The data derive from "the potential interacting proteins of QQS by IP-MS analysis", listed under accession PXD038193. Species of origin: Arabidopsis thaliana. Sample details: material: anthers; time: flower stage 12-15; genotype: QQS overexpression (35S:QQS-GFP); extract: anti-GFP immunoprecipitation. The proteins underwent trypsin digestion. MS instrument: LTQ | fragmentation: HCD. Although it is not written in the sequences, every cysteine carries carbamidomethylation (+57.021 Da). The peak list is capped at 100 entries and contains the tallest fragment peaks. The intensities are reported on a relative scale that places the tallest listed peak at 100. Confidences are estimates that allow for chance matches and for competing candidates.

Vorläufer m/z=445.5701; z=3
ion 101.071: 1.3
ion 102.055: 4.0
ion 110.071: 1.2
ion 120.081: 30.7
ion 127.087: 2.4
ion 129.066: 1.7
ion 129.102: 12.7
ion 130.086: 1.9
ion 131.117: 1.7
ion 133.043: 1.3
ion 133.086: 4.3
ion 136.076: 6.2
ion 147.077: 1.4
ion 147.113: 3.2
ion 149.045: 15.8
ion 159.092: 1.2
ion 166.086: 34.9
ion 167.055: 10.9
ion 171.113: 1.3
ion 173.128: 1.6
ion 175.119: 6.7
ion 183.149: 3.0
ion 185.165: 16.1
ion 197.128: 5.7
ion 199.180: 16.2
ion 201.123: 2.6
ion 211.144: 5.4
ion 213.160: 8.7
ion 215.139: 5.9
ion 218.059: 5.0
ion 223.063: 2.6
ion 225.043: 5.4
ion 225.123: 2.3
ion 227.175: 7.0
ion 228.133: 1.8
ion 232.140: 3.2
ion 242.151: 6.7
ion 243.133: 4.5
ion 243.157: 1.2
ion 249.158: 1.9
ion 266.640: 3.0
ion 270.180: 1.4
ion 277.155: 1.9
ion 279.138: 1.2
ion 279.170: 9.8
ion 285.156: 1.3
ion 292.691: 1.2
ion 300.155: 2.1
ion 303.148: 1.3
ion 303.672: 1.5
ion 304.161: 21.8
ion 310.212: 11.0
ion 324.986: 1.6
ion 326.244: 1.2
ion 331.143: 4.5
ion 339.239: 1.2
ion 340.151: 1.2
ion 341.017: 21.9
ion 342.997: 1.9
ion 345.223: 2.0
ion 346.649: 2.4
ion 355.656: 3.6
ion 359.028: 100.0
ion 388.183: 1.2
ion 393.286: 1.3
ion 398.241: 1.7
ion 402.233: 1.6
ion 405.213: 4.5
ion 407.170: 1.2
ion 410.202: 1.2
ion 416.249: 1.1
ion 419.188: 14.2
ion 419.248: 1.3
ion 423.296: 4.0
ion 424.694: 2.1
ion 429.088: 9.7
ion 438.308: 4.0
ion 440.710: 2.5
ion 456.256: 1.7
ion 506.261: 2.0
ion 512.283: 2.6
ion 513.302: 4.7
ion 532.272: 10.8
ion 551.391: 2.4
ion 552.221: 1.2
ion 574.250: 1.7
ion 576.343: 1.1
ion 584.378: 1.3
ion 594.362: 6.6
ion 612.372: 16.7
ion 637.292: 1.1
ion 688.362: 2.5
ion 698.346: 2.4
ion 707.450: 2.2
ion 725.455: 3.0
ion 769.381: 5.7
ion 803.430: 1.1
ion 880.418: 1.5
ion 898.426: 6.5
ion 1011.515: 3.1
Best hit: LQYLEGVIDER, fairly confident, 90%
Chemical formula: C59H95N15O20
Share of listed intensity explained: 15%
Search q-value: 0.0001
Precursor neutral mass: 1333.688 Da
Residues whose order the peaks leave open: L1-Q2, L4-E5, G6-V7
Peak annotations: 101.071 [imm Q], 102.055 [imm E], 136.076 [imm Y], 175.119 [y1], 225.123 [b2-NH3], 242.151 [b2], 266.640 [y4++], 304.161 [y2], 388.183 [b3-NH3], 405.213 [b3], 419.188 [y3], 532.272 [y4], 688.362 [y6], 803.430 [b7]
Looks chimeric with: LLVLEAADHLDK/3 at m/z 446.25, with 147.113 [y1], 227.175 [b2], 326.244 [b3], 512.283 [y4], 698.346 [y6], 769.381 [y7], 898.426 [y8], 1011.515 [y9]